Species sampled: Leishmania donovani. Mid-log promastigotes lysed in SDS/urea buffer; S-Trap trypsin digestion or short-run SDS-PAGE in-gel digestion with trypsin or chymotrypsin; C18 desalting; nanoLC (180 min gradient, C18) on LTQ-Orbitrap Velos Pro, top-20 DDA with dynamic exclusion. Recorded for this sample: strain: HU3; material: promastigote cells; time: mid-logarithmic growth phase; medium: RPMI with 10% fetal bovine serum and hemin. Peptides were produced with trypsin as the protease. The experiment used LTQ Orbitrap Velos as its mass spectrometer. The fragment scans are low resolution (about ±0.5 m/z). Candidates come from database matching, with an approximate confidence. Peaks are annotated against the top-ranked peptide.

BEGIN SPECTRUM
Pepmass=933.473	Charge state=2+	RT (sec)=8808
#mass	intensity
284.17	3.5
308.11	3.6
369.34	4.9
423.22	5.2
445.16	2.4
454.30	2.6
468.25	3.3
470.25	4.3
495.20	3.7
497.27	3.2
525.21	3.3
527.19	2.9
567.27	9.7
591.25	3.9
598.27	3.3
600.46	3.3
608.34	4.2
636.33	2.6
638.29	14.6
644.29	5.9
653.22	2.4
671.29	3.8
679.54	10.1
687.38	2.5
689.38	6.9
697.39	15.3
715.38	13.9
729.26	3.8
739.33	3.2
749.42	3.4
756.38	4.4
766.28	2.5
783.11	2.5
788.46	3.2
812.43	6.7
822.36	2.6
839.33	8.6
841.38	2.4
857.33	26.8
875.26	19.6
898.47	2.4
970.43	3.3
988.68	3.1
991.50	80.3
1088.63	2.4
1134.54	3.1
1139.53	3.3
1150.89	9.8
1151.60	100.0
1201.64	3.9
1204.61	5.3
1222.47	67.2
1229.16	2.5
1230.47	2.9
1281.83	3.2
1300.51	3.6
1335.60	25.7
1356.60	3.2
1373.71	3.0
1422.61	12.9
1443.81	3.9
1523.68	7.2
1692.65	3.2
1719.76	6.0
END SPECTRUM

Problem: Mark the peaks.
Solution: 423.22 -> y3 +YIK, 567.27 -> y5 +GS, 638.29 -> y6 +A, 766.28 -> y7 +Q, 991.50 -> y9 +PQ, 1151.60 -> y10 +C(+57.02), 1222.47 -> y11 +A, 1335.60 -> y12 +L, 1422.61 -> y13 +S, 1523.68 -> y14 +T, 644.29 -> b6, 715.38 -> b7 +A, 875.26 -> b8 +C(+57.02), 1356.60 -> b13, 1719.76 -> b16 +SYI, 749.42 -> y7-NH3, 1134.54 -> y10-NH3, 1204.61 -> y11-H2O, 697.39 -> b7-H2O, 857.33 -> b8-H2O, 687.38 -> a7

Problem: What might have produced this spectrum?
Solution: GWVTSLAC(+57.02)PQQAGSYIK - 99%

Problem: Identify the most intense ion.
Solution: mz=1151.60; ion=y10; description=the last 10 residues (CPQQAGSYIK), charge 1+

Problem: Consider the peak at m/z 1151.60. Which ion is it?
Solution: You are looking at y10 at m/z 1151.60, which corresponds to the last 10 residues (CPQQAGSYIK), charge 1+.

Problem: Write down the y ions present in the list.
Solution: y3, y5, y6, y7, y9, y10, y11, y12, y13 and y14.